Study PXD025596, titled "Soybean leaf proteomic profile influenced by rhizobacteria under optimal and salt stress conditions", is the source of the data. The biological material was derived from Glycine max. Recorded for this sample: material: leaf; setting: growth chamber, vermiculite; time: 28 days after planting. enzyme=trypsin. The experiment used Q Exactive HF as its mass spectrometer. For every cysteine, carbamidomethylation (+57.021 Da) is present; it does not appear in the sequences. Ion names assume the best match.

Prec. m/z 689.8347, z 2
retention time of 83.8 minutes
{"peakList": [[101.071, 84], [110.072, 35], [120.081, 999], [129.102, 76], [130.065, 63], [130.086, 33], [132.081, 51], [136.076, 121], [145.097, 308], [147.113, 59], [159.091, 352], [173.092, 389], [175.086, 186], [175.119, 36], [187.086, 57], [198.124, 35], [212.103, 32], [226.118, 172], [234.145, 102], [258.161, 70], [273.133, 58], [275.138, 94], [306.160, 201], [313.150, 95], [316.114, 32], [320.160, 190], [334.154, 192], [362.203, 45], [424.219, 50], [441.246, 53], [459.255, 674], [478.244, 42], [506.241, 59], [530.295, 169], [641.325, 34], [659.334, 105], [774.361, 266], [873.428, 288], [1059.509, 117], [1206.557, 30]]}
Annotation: F immonium = 120.081, y(4) = 459.255, b(2) = 173.092, W immonium = 159.091, a(2) = 145.097, y(8) = 873.428, y(7) = 774.361, int. FW-CO = 306.160, int. FW = 334.154, b(3) = 320.160, int. PQ = 226.118, y(5) = 530.295, y(9) = 1059.509, y(6) = 659.334, y(2) = 234.145, int. PQS = 313.150, Q immonium = 101.071, y(1)-H2O = 129.102, y(1) = 147.113, b(4) = 506.241, y(4)-H2O = 441.246, y(3) = 362.203, a(4) = 478.244, int. PQ-CO = 198.124, y(6)-H2O = 641.325, y(1)-NH3 = 130.086, int. DEA = 316.114
Candidate sequences: {"TAFWVDEAPQSK": 0.99}
Calculated monoisotopic mass: 1377.6565 Da
Intensity explained: 85%
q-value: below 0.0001
Order taken from the database: T1-A2